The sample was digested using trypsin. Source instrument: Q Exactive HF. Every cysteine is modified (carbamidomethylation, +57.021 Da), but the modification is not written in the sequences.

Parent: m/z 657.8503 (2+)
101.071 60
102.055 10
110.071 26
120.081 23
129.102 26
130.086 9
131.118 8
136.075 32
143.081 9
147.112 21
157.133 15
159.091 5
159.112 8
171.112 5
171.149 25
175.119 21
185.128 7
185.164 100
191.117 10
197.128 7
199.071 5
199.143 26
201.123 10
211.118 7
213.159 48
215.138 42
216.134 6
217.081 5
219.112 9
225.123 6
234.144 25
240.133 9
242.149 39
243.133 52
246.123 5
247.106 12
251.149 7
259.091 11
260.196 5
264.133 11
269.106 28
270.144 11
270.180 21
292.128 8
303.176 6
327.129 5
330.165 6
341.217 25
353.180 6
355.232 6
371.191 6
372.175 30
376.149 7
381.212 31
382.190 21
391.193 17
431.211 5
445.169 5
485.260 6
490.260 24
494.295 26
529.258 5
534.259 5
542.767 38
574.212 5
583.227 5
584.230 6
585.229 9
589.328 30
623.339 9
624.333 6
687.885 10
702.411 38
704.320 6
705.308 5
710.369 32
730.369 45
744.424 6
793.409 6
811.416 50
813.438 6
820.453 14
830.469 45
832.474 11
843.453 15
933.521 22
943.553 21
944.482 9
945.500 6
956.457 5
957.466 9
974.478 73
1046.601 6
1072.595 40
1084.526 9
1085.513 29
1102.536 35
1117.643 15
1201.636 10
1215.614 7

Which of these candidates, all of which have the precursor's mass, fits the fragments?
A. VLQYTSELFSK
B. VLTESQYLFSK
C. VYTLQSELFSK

Answer: A

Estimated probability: 99%
Fragment ions: {"imm. Q": 101.07, "imm. E": 102.06, "imm. F": 120.08, "y1-H2O+": 129.10, "y1-NH3+": 130.09, "imm. Y": 136.08, "y1+": 147.11, "a2+": 185.16, "b2+": 213.16, "y2-H2O+": 216.13, "y2+": 234.14, "int. SEL": 330.17, "b3+": 341.22, "y3+": 381.21, "int. TSEL": 431.21, "y4+": 494.30, "y9-H2O++": 542.77, "y5+": 623.34, "y6+": 710.37, "y7-H2O+": 793.41, "y7+": 811.42, "y8+": 974.48, "y9-H2O+": 1084.53, "y9-NH3+": 1085.51, "y9+": 1102.54, "y10+": 1215.61}